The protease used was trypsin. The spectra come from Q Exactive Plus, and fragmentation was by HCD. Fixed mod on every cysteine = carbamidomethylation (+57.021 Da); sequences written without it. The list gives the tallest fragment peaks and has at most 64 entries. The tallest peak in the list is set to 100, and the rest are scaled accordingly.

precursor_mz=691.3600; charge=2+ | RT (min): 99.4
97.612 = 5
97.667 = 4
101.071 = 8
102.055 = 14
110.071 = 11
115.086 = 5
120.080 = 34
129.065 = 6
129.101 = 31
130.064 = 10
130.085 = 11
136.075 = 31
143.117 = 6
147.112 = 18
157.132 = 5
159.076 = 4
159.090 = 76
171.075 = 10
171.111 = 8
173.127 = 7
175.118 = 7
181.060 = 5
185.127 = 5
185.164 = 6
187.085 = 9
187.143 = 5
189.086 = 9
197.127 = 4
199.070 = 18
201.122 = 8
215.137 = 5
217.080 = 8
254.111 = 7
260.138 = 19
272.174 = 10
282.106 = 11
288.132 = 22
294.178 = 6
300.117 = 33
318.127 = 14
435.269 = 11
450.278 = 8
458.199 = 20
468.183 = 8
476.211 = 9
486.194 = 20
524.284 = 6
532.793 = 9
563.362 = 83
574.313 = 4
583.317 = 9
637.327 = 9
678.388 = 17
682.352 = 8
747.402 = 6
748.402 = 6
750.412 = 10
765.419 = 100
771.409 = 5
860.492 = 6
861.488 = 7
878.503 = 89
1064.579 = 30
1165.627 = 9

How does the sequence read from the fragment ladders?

Precursor m/z 691.3600, charge 2+, neutral mass 1380.705 Da.

y ions: C-terminus first, starting mass water plus a proton (19.018):
y1 147.112: +128.094 = K
y2 294.178: +147.066 = F
y3 450.278: +156.100 = R
y4 563.362: +113.084 = L/I
y5 678.388: +115.026 = D
y6 765.419: +87.031 = S
y7 878.503: +113.084 = L/I
y8 1064.579: +186.076 = W
y9 1165.627: +101.048 = T
From the last y ion to the whole peptide (MH+): 216.09 = a gap that could be D + T, or E + S

b ions in order from the N-terminus, measured from a proton (1.007):
b2 217.080: +216.073 = a gap that could be D + T, or E + S
b3 318.127: +101.047 = T

These singly charged ions give only part of the sequence: [216.073 Da]TWLSDLRFK. L = Leu or Ile.

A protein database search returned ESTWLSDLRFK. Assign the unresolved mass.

ES accounts for the 216.073 gap (calc. 216.075).
Calculated mass 1380.704 Da; observed 1380.705 Da.

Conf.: 99%
Fragment annotation: 102.055 -> a1, 120.080 -> imm. F, 129.101 -> y1-H2O, 130.085 -> y1-NH3, 147.112 -> y1, 159.090 -> imm. W, 173.127 -> internal LS-CO, 189.086 -> a2, 199.070 -> b2-H2O, 201.122 -> internal LS, 217.080 -> b2, 260.138 -> internal TW-CO, 288.132 -> internal TW, 294.178 -> y2, 300.117 -> b3-H2O, 318.127 -> b3, 450.278 -> y3, 486.194 -> b4-H2O, 524.284 -> y8-NH3^2, 532.793 -> y8^2, 563.362 -> y4, 574.313 -> y9-H2O^2, 583.317 -> y9^2, 678.388 -> y5, 682.352 -> p-H2O^2, 747.402 -> y6-H2O, 765.419 -> y6, 860.492 -> y7-H2O, 878.503 -> y7, 1064.579 -> y8, 1165.627 -> y9